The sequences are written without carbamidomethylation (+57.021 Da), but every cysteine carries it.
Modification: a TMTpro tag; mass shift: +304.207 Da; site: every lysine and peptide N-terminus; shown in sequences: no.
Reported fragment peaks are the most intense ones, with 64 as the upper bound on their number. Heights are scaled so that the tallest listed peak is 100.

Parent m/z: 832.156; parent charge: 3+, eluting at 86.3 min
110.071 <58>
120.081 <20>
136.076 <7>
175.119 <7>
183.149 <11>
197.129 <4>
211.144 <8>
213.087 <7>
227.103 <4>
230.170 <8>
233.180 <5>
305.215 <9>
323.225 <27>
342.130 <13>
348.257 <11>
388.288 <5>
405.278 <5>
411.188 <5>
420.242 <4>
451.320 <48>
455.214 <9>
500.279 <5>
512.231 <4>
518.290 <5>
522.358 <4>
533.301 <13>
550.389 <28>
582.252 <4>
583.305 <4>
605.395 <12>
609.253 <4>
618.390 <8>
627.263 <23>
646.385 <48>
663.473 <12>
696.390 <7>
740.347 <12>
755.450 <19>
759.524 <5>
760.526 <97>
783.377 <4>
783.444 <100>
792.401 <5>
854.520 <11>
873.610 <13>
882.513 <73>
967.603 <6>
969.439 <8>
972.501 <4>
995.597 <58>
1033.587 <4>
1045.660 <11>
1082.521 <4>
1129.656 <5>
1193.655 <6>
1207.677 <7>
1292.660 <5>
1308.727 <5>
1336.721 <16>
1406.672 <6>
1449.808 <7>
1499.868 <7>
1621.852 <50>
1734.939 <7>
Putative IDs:
1) NNLHVLPDELGDLPLVK (confidence 99%)
PTMs: only the fixed ones; Formula: C101[13C]14H190N24[15N]4O32
Fragment assignments: 110.071 is immonium H, 183.149 is internal-LP-CO, 211.144 is internal-LP, 213.087 is internal-PD, 305.215 is cleaved tag, 342.130 is internal-PDE, 451.320 is y(1)+, 455.214 is internal-LPDE, 533.301 is b(2)+, 550.389 is y(2)+, 618.390 is a(3)+, 627.263 is internal-PDELGD, 646.385 is b(3)+, 663.473 is y(3)+, 755.450 is a(4)+, 760.526 is y(4)+, 783.444 is b(4)+, 854.520 is a(5)+, 873.610 is y(5)+, 882.513 is b(5)+, 967.603 is a(6)+, 995.597 is b(6)+, 1045.660 is y(7)+, 1207.677 is b(8)+, 1308.727 is a(9)+, 1336.721 is b(9)+, 1449.808 is b(10)+, 1499.868 is y(11)+, 1621.852 is b(12)+, 1734.939 is b(13)+

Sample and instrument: Species: Rattus norvegicus. Proteolytic enzyme: trypsin. MS/MS acquired on Q Exactive HF.